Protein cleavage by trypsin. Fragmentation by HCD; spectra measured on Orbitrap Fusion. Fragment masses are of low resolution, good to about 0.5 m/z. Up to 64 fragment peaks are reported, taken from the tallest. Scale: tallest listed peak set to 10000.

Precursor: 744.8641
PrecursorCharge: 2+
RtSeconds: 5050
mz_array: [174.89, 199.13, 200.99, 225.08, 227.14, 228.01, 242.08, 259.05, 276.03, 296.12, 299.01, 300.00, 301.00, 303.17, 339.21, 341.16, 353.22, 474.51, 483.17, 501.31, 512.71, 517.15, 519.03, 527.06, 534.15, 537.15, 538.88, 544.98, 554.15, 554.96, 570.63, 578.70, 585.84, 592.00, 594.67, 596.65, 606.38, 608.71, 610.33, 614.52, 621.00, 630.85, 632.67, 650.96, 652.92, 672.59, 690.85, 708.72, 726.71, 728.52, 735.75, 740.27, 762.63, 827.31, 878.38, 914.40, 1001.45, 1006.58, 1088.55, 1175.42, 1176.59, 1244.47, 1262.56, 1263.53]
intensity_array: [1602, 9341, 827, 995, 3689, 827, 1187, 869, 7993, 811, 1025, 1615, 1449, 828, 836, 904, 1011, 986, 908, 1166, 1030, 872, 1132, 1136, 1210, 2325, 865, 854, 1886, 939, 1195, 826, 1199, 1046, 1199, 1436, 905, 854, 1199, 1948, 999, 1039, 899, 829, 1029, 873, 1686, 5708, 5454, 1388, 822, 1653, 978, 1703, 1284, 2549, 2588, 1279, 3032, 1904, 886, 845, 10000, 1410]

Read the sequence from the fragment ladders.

Charge 2+ and m/z 744.8641 put the neutral mass of the precursor at 1487.714 Da.

The y series goes from the C-terminus, and its starting value is water plus a proton (19.018):
y1 174.89: +155.87 = R
y2 276.03: +101.14 = T
y4 554.15: +278.12 = a gap that could be D + Y, or F + M, or M + M(+15.99)
y? 740.27: +186.12 = a gap that could be W, or A + D, or E + G, or S + V
y? 827.31: +87.04 = S
y? 914.40: +87.09 = S
y? 1001.45: +87.05 = S
y? 1088.55: +87.10 = S
y? 1175.42: +86.87 = S
y? 1262.56: +87.14 = S
MH+ exceeds the last y ion by 226.16, corresponding to a gap that could be E + P, or L/I + L/I

So far the sequence reads {226.16}SSSSSS{186.12}{278.12}TR, with masses in place of the unread parts.

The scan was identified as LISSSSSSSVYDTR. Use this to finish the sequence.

The gap of 226.16 is LI, calculated 226.168.
The gap of 186.12 is SV, calculated 186.100.
The gap of 278.12 is YD, calculated 278.090.
Calculated mass 1487.710 Da; observed 1487.714 Da.

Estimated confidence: 99%
Peak assignments: y1 174.89, y2 276.03, y4 554.15, y6 740.27, y7 827.31, y8 914.40, y9 1001.45, y9^2 501.31, y10 1088.55, y11 1175.42, y12 1262.56, b2 227.14, y2-NH3 259.05, y4-NH3 537.15, y12-H2O 1244.47, b3-H2O 296.12, a2 199.13, precursor-H2O^2 735.75, y11+i 1176.59, y12+i 1263.53